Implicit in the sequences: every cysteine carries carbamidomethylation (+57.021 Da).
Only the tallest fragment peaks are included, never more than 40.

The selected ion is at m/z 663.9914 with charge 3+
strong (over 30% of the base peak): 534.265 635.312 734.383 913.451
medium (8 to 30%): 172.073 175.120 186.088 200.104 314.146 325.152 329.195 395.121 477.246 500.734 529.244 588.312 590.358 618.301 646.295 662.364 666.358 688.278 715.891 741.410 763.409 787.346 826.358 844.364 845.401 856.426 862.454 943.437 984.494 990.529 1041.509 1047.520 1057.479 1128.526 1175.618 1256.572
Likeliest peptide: (ac)-KEDGSEVGVGGAQVTGSNTR (55%)
Measured neutral mass: 1988.952 Da
Fragment assignments: y1+ 175.12, y4+ 477.25, y5+ 534.27, y6+ 635.31, y7+ 734.38, y8+ 862.45, y11+ 1047.52, b6+ 688.28, b7+ 787.35, b8+ 844.36, b9+ 943.44, b10++ 500.73, b11+ 1057.48, b11++ 529.24, b12+ 1128.53, b13+ 1256.57, y8-NH3+ 845.40, b8-H2O+ 826.36, int. GGA 186.09, int. AQ 200.10, int. GGAQ 314.15

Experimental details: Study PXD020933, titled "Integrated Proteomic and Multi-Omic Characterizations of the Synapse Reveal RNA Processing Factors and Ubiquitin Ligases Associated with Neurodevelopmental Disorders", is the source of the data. Species listed for the study: Homo sapiens and Mus musculus. Conditions of this sample: material: cortex; genotype: wild type; treatment: immunoprecipitation with anti-CUL3; time: adult; extract: immunoprecipitate. The protein sample was treated with trypsin for digestion. Note that the data were acquired on Q Exactive with HCD fragmentation.